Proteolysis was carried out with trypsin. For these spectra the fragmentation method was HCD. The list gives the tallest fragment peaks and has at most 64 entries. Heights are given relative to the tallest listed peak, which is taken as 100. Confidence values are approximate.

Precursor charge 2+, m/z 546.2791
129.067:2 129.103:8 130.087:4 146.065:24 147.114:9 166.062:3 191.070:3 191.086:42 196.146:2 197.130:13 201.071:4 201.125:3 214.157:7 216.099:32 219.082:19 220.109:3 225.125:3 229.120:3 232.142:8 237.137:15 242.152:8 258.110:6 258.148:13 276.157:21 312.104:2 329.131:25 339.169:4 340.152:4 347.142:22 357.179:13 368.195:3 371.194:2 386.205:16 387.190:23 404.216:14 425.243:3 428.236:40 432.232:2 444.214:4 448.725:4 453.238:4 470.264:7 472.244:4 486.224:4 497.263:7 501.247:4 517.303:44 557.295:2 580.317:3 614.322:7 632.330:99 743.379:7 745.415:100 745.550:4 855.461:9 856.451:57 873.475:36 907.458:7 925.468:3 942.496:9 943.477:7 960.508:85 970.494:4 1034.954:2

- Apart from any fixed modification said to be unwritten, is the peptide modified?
  No, none to report.

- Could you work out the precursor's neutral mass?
  A neutral mass of 1090.544 Da follows from (m/z − 1.00728) × 2.

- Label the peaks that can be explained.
  129.10 y1-H2O
130.09 y1-NH3
147.11 y1
191.09 a2
201.07 b2-H2O
201.13 internal-ID-CO
214.16 internal-QI-CO
216.10 internal-SQ
219.08 b2
229.12 internal-ID
242.15 internal-QI
258.11 internal-QE
258.15 y2-H2O
276.16 y2
329.13 b3-H2O
347.14 b3
357.18 internal-QID
371.19 internal-LQE
386.21 y3-H2O
387.19 y3-NH3
404.22 y3
428.24 y7-H2O²⁺
444.21 internal-SQID
470.26 internal-QIDL
472.24 y8-NH3²⁺
486.22 internal-DLQE
517.30 y4
614.32 y5-H2O
632.33 y5
745.42 y6
855.46 y7-H2O
856.45 y7-NH3
873.48 y7
942.50 y8-H2O
943.48 y8-NH3
960.51 y8

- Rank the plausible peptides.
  {"MSQIDLQEK": "99%"}

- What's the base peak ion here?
  The peak at m/z 745.415 belongs to y6, i.e. the last 6 residues (IDLQEK), charge 1+.

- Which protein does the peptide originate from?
  Coiled-coil domain-containing protein 102B (CCDC102B, Q68D86), residues 411 to 419.